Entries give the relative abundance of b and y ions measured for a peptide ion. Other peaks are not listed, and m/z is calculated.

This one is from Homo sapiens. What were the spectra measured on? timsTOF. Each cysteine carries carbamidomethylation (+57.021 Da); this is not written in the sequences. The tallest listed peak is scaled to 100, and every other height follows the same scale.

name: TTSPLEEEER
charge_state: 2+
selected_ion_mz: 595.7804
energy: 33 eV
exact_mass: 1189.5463
m_z: [304.162,387.187,500.271,562.247,691.289,758.357,804.373,901.426,988.458]
rel: [49,37,19,50,95,16,86,94,100]
annotation: ["y2","b4","b5","y4","y5","b7","y6","y7","y8"]

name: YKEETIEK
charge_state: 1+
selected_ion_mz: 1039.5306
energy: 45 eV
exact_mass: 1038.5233
m_z: [490.287,550.251,651.298,748.372,764.383,893.425]
rel: [100,56,23,91,94,67]
annotation: ["y4","b4","b5","y6","b6","b7"]

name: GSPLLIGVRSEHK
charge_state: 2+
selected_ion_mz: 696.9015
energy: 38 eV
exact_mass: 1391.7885
m_z: [355.198,468.282,581.366,755.416,812.437,925.521,1038.605,1246.690]
rel: [76,100,47,30,37,46,16,62]
annotation: ["b4","b5","b6","y6","y7","y8","y9","b12"]

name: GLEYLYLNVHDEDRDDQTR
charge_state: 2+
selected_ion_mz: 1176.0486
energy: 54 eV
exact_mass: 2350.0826
m_z: [519.252,790.380,852.450,905.407,966.493,1034.450,1286.536]
rel: [77,100,60,24,56,68,97]
annotation: ["y4","y6","b7","y7","b8","y8","y10"]

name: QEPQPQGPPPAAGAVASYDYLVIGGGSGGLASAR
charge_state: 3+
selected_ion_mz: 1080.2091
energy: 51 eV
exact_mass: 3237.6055
m_z: [333.188,388.206,483.220,631.352,689.378,708.331,718.384,765.353,775.406,832.427,862.405,889.449,1002.533,1101.601,1127.548,1198.585,1214.685,1425.712]
rel: [28,44,54,65,100,19,77,93,47,41,72,55,95,42,56,37,51,15]
annotation: ["y3","y9^2+","b4","y7","y15^2+","b6","y8","b7","y9","y10","b8","y11","y12","y13","b11","b12","y14","b15"]

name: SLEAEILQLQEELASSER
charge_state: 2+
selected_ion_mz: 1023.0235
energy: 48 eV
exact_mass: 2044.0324
m_z: [304.162,330.166,391.194,401.203,478.226,530.246,549.263,643.330,662.347,756.414,791.389,884.472,920.432,997.556,1048.491,1125.615,1161.575,1254.658,1289.633,1383.700,1402.717,1515.801,1644.844]
rel: [11,99,26,31,100,90,30,65,74,65,45,29,49,23,46,24,32,14,23,5,35,14,16]
annotation: ["y2","b3","y3","b4","y4","b5","y5","b6","y6","b7","y7","b8","y8","b9","y9","b10","y10","b11","y11","b12","y12","y13","y14"]

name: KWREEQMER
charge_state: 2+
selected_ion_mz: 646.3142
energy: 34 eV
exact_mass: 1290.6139
m_z: [471.283,563.261,600.325,692.303,729.368,821.346,857.426,988.467,1117.510]
rel: [71,89,62,71,53,87,36,100,40]
annotation: ["b3","y4","b4","y5","b5","y6","b6","b7","b8"]